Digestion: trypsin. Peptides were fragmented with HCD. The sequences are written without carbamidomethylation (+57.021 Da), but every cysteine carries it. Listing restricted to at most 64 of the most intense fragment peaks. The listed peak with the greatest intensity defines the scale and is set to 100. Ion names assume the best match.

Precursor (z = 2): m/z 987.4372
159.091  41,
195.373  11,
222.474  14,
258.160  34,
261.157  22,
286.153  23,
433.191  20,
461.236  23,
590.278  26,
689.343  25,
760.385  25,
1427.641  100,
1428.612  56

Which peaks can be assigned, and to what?
y2 +NK 261.157, y4 +EA 461.236, y5 +E 590.278, y6 +V 689.343, y7 +A 760.385, y12 1427.641, b2 +WV 286.153, b3 +M(ox) 433.191, a2 258.160, immonium W 159.091

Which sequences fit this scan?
{"WVM(ox)NPYDEYAVEEANK": "99%"}

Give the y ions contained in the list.
y2, y4, y5, y6, y7 and y12.